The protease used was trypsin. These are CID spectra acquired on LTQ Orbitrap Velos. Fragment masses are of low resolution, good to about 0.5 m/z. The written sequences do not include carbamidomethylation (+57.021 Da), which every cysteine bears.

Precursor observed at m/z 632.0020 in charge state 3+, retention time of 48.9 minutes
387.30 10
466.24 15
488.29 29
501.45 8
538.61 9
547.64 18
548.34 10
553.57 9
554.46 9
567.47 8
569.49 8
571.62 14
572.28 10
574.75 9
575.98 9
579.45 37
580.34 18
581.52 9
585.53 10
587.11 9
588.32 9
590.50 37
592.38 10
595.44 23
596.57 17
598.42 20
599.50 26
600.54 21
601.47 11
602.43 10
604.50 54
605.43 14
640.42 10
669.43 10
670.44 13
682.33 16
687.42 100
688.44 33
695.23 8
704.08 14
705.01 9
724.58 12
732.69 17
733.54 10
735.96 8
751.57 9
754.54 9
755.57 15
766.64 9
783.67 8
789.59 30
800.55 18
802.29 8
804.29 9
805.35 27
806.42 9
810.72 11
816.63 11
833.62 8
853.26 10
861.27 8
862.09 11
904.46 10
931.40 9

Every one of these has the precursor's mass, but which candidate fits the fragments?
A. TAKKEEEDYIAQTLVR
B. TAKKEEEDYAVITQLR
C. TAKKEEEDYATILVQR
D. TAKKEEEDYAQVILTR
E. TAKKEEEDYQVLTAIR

A, that is, TAKKEEEDYIAQTLVR. The b and y ion matches total 14 for A, 10 for B, 9 for C, 10 for D and 10 for E.

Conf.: 0.99
Ions assigned: 387.30 [y3+], 466.24 [b8++], 488.29 [y4+], 604.50 [y10++ or b10++], 670.44 [y6-NH3+ or b6-NH3+], 687.42 [y6+ or b6+], 704.08 [b12++], 754.54 [b13++], 783.67 [y7-NH3+], 800.55 [y7+], 931.40 [b8+]